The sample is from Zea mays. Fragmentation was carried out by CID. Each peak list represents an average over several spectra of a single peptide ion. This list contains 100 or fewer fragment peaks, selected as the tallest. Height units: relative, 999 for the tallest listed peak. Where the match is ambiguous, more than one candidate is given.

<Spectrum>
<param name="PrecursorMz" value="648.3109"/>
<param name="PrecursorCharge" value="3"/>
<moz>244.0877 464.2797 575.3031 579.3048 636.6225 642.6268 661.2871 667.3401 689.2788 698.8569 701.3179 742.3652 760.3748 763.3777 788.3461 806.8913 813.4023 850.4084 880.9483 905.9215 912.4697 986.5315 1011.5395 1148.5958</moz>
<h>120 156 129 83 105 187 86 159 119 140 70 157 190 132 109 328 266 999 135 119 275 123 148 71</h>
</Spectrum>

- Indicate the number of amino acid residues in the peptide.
  Number of residues: 17.

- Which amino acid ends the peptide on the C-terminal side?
  Lysine, K.

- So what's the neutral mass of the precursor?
  Neutral mass: 1941.911 Da; formula: (m/z − 1.00728) × 3.

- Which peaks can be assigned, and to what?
  850.4084 (y15++) | 806.8913 (y14++) | 912.4697 (y8+) | 813.4023 (y7+) | 642.6268 (parent-NH3+++) | 742.3652 (y6+) | 464.2797 (y4+) | 1011.5395 (y9+) | 698.8569 (y12++) | 763.3777 (y13++) | 244.0877 (b2+) | 905.9215 (y16-NH3++) | 579.3048 (y5+) | 1148.5958 (y10+)

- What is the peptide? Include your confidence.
  DQSSETFHVVAYDFGIK, probability 99%